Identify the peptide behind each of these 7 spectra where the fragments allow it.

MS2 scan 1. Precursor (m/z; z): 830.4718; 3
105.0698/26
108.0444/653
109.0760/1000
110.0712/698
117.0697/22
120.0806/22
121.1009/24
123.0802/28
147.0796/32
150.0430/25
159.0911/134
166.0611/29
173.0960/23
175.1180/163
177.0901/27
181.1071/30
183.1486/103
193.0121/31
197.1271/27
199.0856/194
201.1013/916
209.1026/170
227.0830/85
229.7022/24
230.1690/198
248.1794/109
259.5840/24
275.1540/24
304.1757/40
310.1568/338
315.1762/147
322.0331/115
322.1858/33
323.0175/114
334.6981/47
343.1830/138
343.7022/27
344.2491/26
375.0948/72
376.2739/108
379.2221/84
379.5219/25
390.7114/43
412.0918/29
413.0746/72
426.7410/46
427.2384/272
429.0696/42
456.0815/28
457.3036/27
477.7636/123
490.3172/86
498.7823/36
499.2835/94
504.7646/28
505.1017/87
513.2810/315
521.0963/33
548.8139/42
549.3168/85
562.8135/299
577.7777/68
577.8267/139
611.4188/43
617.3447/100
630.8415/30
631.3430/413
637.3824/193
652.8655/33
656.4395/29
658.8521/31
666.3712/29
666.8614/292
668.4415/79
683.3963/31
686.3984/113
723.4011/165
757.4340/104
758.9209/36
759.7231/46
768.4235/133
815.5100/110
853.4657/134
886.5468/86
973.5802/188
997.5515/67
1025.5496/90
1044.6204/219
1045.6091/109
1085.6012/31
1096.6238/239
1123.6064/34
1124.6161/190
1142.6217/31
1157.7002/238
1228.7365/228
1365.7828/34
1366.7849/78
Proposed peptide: [+229.1629]-RAPSPDTAVHALASAFGPLLLR, 99%
PTMs: a TMT 6/10/11-plex tag on the N-terminus
Share of listed intensity explained: 42%
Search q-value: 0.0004
Source protein: Phosphatidylinositol 3-kinase regulatory subunit beta (Pik3r2, O08908)
Species: Mus musculus
Fragment assignments: 110.07 -> H immonium, 120.08 -> F immonium, 175.12 -> y1, 230.17 -> tag ion, 322.19 -> HAL internal, 427.24 -> b6^2, 457.30 -> b2, 477.76 -> b7^2, 504.76 -> b8-NH3^2, 513.28 -> b8^2, 562.81 -> b9^2, 611.42 -> y5, 631.34 -> b10^2, 666.86 -> b11^2, 668.44 -> y6, 683.40 -> y13^2, 723.40 -> b12^2, 758.92 -> b13^2, 815.51 -> y7, 853.47 -> b6, 886.55 -> y8, 973.58 -> y9, 997.55 -> a8, 1025.55 -> b8, 1044.62 -> y10, 1096.62 -> a9, 1124.62 -> b9, 1157.70 -> y11, 1228.74 -> y12, 1365.78 -> y13

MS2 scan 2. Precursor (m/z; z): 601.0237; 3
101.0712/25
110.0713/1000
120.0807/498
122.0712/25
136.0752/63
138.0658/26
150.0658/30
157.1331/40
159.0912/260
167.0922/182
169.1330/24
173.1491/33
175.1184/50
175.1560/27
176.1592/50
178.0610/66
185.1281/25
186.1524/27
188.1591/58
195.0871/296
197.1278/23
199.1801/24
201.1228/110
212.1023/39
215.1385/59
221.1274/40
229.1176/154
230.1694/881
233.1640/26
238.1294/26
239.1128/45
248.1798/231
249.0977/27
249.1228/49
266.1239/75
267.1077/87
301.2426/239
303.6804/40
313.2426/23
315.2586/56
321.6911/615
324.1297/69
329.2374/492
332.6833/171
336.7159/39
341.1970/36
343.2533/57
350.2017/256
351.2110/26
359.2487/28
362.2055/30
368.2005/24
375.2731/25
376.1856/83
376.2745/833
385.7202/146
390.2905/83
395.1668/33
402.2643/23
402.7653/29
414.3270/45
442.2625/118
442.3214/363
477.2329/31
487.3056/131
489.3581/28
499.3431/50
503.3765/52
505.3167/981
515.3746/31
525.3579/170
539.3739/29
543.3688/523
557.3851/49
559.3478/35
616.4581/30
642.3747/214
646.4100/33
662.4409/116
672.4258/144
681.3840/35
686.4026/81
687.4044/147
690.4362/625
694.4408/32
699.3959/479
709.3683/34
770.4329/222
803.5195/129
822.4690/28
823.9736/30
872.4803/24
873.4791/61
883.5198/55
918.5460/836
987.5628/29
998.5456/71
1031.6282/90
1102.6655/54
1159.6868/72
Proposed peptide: [+229.1629]-VITFIDLAGHEK[+229.1629], 99%
PTMs: a TMT 6/10/11-plex tag on the N-terminus and a TMT 6/10/11-plex tag on K12
Share of listed intensity explained: 83%
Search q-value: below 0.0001
Source protein: GTP-binding protein 1 (Gtpbp1, O08582)
Species: Mus musculus
Fragment assignments: 110.07 -> H immonium, 120.08 -> F immonium, 157.13 -> LA-CO internal, 167.09 -> GH-CO internal, 185.13 -> LA internal, 195.09 -> GH internal, 197.13 -> IT-H2O internal, 201.12 -> ID-CO internal, 215.14 -> IT internal, 221.13 -> TF-CO internal, 229.12 -> ID internal, 230.17 -> tag ion, 239.11 -> HE-CO internal, 249.10 -> HE-H2O internal, 249.12 -> TF internal, 266.12 -> AGH internal, 267.11 -> HE internal, 301.24 -> a1, 321.69 -> y3^2, 324.13 -> GHE internal, 329.24 -> b1, 341.20 -> y4-H2O^2, 350.20 -> y4^2, 359.25 -> y1-NH3, 362.21 -> ITF internal, 376.19 -> FID internal, 376.27 -> y1, 385.72 -> y5^2, 395.17 -> AGHE internal, 414.33 -> a2, 442.26 -> y6^2, 442.32 -> b2, 477.23 -> TFID internal, 487.31 -> y2-H2O, 505.32 -> y2, 515.37 -> a3, 525.36 -> b3-H2O, 543.37 -> b3, 642.37 -> y3, 662.44 -> a4, 672.43 -> b4-H2O, 681.38 -> y4-H2O, 690.44 -> b4, 699.40 -> y4, 770.43 -> y5, 803.52 -> b5, 883.52 -> y6, 918.55 -> b6, 998.55 -> y7, 1031.63 -> b7, 1102.67 -> b8, 1159.69 -> b9

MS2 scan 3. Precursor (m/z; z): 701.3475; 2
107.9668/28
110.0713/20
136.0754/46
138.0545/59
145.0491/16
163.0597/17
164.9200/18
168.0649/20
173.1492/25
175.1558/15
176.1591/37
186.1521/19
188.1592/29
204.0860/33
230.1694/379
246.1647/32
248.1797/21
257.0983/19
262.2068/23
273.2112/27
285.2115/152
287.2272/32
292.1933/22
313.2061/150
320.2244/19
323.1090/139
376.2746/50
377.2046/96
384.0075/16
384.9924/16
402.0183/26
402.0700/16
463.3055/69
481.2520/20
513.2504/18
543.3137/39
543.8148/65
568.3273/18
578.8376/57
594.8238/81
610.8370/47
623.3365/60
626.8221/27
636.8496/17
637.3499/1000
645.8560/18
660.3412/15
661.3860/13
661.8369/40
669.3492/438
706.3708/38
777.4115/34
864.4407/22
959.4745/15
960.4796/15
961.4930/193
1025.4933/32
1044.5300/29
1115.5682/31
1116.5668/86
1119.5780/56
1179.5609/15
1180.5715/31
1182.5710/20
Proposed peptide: [+229.1629]-M[+15.9949]PSAM[+15.9949]C[+57.0215]SK[+229.1629], 90%
PTMs: a TMT 6/10/11-plex tag on the N-terminus, oxidation on M1, oxidation on M5, carbamidomethylation on C6 and a TMT 6/10/11-plex tag on K8
Share of listed intensity explained: 34%
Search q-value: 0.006
Source protein: Rho GTPase-activating protein 30 (Arhgap30, Q640N3)
Species: Mus musculus
Fragment assignments: 230.17 -> tag ion, 376.27 -> y1, 377.20 -> b1, 463.31 -> y2, 481.25 -> y7-CH4SO^2, 513.25 -> y7^2, 568.33 -> b4-CH4SO, 623.34 -> y3, 669.35 -> precursor-CH4SO^2, 706.37 -> y4-CH4SO, 777.41 -> y5-CH4SO, 864.44 -> y6-CH4SO, 961.49 -> y7-CH4SO, 1025.49 -> y7

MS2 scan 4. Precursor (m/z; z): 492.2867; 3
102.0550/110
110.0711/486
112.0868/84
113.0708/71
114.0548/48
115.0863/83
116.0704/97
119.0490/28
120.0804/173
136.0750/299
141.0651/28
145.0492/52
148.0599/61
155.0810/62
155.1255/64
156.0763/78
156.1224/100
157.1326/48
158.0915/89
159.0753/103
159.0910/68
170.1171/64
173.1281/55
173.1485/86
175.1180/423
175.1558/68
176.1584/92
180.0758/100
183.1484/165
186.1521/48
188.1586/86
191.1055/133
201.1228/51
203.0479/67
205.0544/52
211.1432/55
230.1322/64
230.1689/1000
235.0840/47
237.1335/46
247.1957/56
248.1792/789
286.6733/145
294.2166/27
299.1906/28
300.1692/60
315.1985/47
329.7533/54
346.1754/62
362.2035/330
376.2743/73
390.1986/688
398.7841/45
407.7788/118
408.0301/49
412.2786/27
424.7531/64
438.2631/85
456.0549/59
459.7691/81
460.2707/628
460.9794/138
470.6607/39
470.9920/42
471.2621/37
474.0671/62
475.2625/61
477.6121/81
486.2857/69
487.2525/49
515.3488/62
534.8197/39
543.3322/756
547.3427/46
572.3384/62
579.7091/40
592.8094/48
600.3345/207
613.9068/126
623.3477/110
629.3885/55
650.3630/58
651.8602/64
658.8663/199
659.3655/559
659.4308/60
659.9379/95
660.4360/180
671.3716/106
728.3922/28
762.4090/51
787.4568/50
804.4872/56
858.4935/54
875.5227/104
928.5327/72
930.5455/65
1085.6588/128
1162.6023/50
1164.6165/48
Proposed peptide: [+229.1629]-C[+57.0215]PLAGTNK[+229.1629]R, 99%
PTMs: a TMT 6/10/11-plex tag on the N-terminus, carbamidomethylation on C1 and a TMT 6/10/11-plex tag on K8
Share of listed intensity explained: 36%
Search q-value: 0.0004
Source protein: Polymerase (RNA) I polypeptide D (Polr1d, Q9D1M1)
Species: Mus musculus
Fragment assignments: 112.09 -> R-NH3 immonium, 158.09 -> y1-NH3, 175.12 -> y1, 230.17 -> tag ion, 315.20 -> y3-NH3^2, 362.20 -> a1, 390.20 -> b1, 438.26 -> y6^2, 486.29 -> precursor-H2O^3, 487.25 -> b2, 515.35 -> y2-NH3, 534.82 -> y8-NH3^2, 543.33 -> y8^2, 572.34 -> a3, 600.33 -> b3, 629.39 -> y3-NH3, 671.37 -> b4, 728.39 -> b5, 787.46 -> y5-NH3, 804.49 -> y5, 858.49 -> y6-NH3, 875.52 -> y6, 1085.66 -> y8

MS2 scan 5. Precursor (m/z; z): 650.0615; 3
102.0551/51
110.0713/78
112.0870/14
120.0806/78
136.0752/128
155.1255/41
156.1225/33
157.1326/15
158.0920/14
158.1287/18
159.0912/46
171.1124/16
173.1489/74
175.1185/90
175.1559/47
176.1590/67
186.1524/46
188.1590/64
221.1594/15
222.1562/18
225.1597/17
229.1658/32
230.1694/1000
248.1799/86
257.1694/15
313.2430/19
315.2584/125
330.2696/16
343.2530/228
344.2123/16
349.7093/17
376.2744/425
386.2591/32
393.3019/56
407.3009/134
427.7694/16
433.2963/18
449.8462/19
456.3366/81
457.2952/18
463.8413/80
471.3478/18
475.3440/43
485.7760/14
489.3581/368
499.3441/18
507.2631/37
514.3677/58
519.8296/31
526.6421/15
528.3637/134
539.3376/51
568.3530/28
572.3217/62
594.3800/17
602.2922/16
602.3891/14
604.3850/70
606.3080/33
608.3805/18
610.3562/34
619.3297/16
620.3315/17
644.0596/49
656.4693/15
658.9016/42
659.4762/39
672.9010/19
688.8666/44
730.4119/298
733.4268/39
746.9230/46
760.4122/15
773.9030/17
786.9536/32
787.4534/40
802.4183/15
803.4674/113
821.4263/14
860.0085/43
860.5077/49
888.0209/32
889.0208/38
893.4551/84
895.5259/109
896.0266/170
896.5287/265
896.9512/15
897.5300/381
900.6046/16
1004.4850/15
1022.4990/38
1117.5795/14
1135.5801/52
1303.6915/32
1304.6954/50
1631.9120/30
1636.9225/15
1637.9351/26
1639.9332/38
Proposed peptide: [+229.1629]-ILK[+229.1629]LEC[+57.0215]EDIK[+229.1629], 99%
PTMs: a TMT 6/10/11-plex tag on the N-terminus, a TMT 6/10/11-plex tag on K3, carbamidomethylation on C6 and a TMT 6/10/11-plex tag on K10
Share of listed intensity explained: 52%
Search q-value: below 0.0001
Source protein: Proliferation marker protein Ki-67 (Mki67, E9PVX6)
Species: Mus musculus
Fragment assignments: 102.06 -> E immonium, 230.17 -> tag ion, 315.26 -> a1, 343.25 -> b1, 376.27 -> y1, 407.30 -> b3^2, 456.34 -> b2, 463.84 -> b4^2, 471.35 -> y2-H2O, 489.36 -> y2, 528.36 -> b5^2, 604.39 -> y3, 608.38 -> b6^2, 644.06 -> precursor-H2O^3, 672.90 -> b7^2, 730.41 -> b8^2, 733.43 -> y4, 746.92 -> y8^2, 786.95 -> b9^2, 787.45 -> b9^2 13C, 803.47 -> y9^2, 893.46 -> y5, 1004.49 -> y6-H2O, 1022.50 -> y6, 1117.58 -> y7-H2O, 1135.58 -> y7

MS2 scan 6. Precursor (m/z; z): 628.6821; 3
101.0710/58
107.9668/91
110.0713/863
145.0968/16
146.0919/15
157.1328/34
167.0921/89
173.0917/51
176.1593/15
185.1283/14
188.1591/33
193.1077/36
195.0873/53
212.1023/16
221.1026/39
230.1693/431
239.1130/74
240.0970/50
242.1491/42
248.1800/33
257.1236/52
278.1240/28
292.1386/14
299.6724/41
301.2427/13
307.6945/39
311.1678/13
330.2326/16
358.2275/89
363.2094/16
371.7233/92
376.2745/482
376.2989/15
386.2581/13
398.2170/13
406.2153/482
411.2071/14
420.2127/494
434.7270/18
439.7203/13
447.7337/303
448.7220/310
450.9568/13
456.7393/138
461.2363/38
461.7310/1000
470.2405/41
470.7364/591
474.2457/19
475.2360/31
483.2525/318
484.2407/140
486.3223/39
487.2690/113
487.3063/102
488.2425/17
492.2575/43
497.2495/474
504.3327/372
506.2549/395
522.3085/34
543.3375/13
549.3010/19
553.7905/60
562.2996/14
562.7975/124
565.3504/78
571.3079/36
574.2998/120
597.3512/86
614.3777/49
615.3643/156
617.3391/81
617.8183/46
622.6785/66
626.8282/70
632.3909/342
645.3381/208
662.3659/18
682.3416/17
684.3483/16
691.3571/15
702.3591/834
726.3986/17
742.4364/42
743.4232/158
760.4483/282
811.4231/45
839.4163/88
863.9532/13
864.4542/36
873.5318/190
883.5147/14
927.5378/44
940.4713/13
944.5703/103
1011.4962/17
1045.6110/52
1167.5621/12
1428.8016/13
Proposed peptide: [+229.1629]-QESAGHTALQQQK[+229.1629], 99%
PTMs: a TMT 6/10/11-plex tag on the N-terminus and a TMT 6/10/11-plex tag on K13
Share of listed intensity explained: 76%
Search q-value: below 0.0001
Source protein: Mitotic checkpoint serine/threonine-protein kinase BUB1 beta (Bub1b, Q9Z1S0)
Species: Mus musculus
Fragment assignments: 101.07 -> Q immonium, 110.07 -> H immonium, 145.10 -> TA-CO internal, 157.13 -> AL-CO internal, 167.09 -> GH-CO internal, 173.09 -> TA internal, 185.13 -> AL internal, 195.09 -> GH internal, 221.10 -> HT-H2O internal, 230.17 -> tag ion, 239.11 -> HT internal, 242.15 -> LQ internal, 257.12 -> QQ internal, 330.23 -> a1, 358.23 -> b1, 376.27 -> y1, 411.21 -> b6-H2O^2, 420.21 -> b6^2, 461.73 -> b7-H2O^2, 470.24 -> b2-NH3, 470.74 -> b7^2, 486.32 -> y2-H2O, 487.27 -> b2, 487.31 -> y2-NH3, 497.25 -> b8-H2O^2, 504.33 -> y2, 506.25 -> b8^2, 553.79 -> b9-H2O^2, 562.80 -> b9^2, 574.30 -> b3, 614.38 -> y3-H2O, 615.36 -> y3-NH3, 617.34 -> a4, 617.82 -> b10-H2O^2, 622.68 -> precursor-H2O^3, 626.83 -> b10^2, 632.39 -> y3, 645.34 -> b4, 682.34 -> b11-NH3^2, 684.35 -> b5-H2O, 702.36 -> b5, 742.44 -> y4-H2O, 743.42 -> y4-NH3, 760.45 -> y4, 811.42 -> a6, 839.42 -> b6, 873.53 -> y5, 927.54 -> y6-NH3, 940.47 -> b7, 944.57 -> y6, 1011.50 -> b8, 1045.61 -> y7

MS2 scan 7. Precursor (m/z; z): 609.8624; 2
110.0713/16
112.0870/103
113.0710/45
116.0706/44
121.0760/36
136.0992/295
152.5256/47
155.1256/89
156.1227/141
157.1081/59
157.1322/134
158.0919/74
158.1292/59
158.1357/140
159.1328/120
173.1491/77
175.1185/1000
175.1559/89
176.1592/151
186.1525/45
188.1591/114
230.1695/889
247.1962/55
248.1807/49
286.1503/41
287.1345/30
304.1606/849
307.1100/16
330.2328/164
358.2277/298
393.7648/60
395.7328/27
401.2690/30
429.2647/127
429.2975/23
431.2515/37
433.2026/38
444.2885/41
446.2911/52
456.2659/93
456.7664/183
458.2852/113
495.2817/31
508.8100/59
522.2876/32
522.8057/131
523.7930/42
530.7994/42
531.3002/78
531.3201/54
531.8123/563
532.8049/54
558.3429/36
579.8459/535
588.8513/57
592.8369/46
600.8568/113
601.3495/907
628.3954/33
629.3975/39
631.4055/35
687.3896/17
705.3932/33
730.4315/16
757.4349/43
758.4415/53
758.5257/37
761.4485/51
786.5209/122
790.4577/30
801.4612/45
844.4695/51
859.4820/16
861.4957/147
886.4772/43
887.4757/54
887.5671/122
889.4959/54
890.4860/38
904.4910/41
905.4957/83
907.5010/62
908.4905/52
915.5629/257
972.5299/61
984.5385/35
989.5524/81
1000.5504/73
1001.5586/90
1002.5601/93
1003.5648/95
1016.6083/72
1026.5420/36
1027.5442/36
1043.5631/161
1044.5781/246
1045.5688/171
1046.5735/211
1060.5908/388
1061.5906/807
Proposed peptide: [+229.1629]-AGAK[+229.1629]EER, 40%
Fragment assignments: 112.09 -> R-NH3 immonium, 157.11 -> y1-H2O, 158.09 -> y1-NH3, 175.12 -> y1, 230.17 -> tag ion, 286.15 -> y2-H2O, 287.13 -> y2-NH3, 304.16 -> y2, 330.23 -> a2, 358.23 -> b2, 393.76 -> b4^2, 395.73 -> y4^2, 401.27 -> a3, 429.26 -> b3, 431.25 -> y5^2, 433.20 -> y3, 458.29 -> b5^2, 522.81 -> b6^2, 558.34 -> AK[+229.1629]E internal, 600.86 -> precursor-H2O^2, 601.35 -> precursor-NH3^2, 687.39 -> AK[+229.1629]EE internal, 758.53 -> a4, 786.52 -> b4, 790.46 -> y4, 844.47 -> y5-NH3, 861.50 -> y5, 887.57 -> a5, 915.56 -> b5

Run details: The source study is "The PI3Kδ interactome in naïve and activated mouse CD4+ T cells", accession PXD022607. The specimen is from Mus musculus. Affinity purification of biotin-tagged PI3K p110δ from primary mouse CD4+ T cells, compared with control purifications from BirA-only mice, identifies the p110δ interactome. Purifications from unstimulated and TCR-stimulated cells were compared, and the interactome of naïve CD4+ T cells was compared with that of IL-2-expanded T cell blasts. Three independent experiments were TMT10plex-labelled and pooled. Conditions of this sample: material: CD4+ T cell blasts; extract: streptavidin affinity purification; mixed: p110δ-AviTag vs control pull-down, unstimulated vs TCR-stimulated. Protein cleavage by trypsin. Precursors were fragmented using HCD; instrument: Q Exactive Plus.